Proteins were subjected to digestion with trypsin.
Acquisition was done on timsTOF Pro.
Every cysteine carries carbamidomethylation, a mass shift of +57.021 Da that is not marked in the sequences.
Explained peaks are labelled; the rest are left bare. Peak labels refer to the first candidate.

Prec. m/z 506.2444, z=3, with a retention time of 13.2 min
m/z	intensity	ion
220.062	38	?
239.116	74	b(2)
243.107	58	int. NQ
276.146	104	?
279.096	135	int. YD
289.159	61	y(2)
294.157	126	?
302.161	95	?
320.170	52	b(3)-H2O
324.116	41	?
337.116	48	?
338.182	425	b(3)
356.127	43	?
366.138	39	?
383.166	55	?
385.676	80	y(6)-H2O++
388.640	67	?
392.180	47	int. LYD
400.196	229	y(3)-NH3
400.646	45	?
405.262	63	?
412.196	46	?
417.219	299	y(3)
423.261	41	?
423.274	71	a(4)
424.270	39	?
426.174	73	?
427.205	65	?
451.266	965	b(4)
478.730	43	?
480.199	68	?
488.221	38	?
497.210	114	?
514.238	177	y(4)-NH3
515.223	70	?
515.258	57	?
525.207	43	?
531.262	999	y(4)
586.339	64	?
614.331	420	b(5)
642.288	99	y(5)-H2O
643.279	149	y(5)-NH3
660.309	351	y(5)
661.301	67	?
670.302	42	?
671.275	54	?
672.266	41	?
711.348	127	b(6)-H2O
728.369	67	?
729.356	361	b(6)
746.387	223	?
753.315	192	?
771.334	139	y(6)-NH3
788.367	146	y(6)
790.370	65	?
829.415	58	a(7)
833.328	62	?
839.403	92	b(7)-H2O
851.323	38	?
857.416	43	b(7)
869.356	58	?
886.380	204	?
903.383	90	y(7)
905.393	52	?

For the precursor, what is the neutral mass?
1515.711 Da, calculated as (m/z − 1.00728) × 3.

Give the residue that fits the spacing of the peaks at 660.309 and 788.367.
The spacing comes out at 128.058. That corresponds to glutamine (Q), residue mass 128.059.

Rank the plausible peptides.
HTVLYDQENQNR - very strong

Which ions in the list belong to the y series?
y2, y3, y4, y5, y6 and y7.